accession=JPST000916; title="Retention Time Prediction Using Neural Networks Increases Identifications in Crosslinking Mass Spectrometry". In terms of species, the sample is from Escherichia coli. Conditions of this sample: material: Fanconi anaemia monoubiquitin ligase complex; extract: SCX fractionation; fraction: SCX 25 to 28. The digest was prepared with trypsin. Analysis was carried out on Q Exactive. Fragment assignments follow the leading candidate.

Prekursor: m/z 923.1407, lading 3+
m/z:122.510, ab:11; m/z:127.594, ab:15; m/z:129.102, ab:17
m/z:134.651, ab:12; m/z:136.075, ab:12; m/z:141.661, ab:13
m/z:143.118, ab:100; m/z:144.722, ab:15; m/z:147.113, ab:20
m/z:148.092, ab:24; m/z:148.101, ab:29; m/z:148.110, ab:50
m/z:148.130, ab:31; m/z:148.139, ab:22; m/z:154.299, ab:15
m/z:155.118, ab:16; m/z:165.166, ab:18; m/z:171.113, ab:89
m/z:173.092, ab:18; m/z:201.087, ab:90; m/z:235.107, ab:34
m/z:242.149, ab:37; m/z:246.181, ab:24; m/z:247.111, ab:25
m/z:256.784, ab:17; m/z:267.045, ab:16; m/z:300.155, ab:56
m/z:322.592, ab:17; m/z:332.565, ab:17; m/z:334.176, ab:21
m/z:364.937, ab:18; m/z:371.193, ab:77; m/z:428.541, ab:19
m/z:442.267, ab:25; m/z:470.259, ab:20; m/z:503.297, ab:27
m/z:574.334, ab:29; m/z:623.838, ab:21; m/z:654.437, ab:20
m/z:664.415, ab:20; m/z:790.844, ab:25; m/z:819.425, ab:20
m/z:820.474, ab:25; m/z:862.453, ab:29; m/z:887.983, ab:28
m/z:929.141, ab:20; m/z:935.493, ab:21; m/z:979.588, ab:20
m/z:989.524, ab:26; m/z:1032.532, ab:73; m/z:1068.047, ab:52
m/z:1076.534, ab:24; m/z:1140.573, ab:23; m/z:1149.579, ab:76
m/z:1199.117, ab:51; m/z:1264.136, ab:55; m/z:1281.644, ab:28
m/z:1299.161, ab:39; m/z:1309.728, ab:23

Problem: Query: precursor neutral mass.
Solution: 2766.400 Da. Working: subtract the proton mass 1.00728 from the m/z, then multiply by 3.

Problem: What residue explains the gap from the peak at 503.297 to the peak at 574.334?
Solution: The difference is 71.037, which corresponds to alanine (A), residue mass 71.037.

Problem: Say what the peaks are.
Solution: 147.113 = y1 +K, 246.181 = y2 +V, 503.297 = y4 +AW, 574.334 = y5 +A, 820.474 = y7 +FV, 935.493 = y8 +D, 1309.728 = y11 +FVK, 887.983 = y15++, 1032.532 = y18++ +SSD, 1068.047 = y19++ +A, 1149.579 = y20++ +Y, 1199.117 = y21++ +V, 1299.161 = y23++ +AE, 171.113 = b2 +AV, 242.149 = b3 +A, 371.193 = b4 +E, 470.259 = b5 +V, 129.102 = y1-H2O, 1140.573 = y20-H2O++, 143.118 = a2, 442.267 = a5, 173.092 = int AE-CO, 201.087 = int AE, 235.107 = int YA, 300.155 = int VAE, 334.176 = int VYA, 136.075 = imm(Y)

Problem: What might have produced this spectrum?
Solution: AVAEVYASSDAHEKFVKDFVAAWVK (confident, 99%)